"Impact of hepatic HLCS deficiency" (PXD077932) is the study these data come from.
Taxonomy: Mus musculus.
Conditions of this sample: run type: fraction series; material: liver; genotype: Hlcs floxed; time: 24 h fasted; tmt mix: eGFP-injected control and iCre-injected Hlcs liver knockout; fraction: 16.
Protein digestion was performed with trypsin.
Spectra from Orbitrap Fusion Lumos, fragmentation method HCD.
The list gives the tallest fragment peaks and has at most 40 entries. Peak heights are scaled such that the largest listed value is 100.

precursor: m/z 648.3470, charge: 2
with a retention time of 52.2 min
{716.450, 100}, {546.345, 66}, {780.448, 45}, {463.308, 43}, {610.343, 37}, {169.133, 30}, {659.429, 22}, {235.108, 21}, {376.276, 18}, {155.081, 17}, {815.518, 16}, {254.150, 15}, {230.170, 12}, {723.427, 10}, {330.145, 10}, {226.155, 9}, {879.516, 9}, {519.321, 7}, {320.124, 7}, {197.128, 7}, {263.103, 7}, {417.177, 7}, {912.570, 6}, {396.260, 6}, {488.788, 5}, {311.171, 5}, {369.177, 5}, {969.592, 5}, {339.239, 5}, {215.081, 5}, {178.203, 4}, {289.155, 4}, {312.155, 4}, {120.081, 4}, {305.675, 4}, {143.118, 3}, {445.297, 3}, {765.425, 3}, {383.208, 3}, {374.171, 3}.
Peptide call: DFGPVGIM[Oxidation]SK[TMT6plex]
Estimated confidence: 99%
Runners-up: -
Modifications: oxidation on M8 and a TMT 6/10/11-plex tag on K10
Monoisotopic mass: 1294.6794 Da
Matched intensity: 78%
Bonds covered: 8 of 9
From protein: Cytochrome P450 3A11 (Cyp3a11, Q64459)
Location: 107-116
Protein's organism: Mus musculus
Observed mass: 1294.679 Da
Assignments: {"120.081": "imm. F", "230.170": "cleaved tag", "235.108": "a2", "254.150": "internal GPV", "263.103": "b2", "311.171": "internal GPVG", "320.124": "b3", "376.276": "y1", "417.177": "b4", "445.297": "y2-H2O", "463.308": "y2", "488.788": "y7++", "546.345": "y3-CH4SO", "610.343": "y3", "659.429": "y4-CH4SO", "716.450": "y5-CH4SO", "723.427": "y4", "780.448": "y5", "815.518": "y6-CH4SO", "879.516": "y6", "912.570": "y7-CH4SO", "969.592": "y8-CH4SO"}